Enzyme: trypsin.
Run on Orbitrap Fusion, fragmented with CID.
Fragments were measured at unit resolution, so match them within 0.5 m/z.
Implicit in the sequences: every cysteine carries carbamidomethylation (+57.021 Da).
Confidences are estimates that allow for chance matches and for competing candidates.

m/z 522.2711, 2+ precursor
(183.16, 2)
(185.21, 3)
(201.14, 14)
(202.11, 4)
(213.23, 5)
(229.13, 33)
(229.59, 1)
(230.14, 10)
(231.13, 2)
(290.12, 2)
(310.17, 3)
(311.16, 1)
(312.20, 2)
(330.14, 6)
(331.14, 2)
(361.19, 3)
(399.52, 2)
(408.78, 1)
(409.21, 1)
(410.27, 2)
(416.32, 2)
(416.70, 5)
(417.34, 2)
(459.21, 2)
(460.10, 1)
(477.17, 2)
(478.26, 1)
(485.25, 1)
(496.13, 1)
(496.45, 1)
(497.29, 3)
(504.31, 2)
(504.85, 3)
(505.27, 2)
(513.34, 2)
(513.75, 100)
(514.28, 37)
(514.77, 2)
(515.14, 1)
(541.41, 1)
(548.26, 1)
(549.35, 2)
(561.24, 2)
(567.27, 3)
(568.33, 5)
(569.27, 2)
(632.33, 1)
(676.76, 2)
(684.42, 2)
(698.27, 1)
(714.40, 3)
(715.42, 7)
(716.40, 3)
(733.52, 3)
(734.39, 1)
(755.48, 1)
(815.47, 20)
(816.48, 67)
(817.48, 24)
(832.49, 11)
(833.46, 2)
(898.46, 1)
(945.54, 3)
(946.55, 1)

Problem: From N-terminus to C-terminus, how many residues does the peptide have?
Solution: 9 amino acid residues.

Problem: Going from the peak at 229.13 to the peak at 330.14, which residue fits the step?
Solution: Difference 101.01, in line with threonine (T) (residue mass 101.05).

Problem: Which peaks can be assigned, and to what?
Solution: 310.17 -> y2, 567.27 -> y5, 714.40 -> y6, 815.47 -> y7, 229.13 -> b2, 330.14 -> b3, 549.35 -> y5-H2O, 201.14 -> a2, 513.75 -> parent-H2O++

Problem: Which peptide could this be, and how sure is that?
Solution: {"VETFASVYK": "99%"}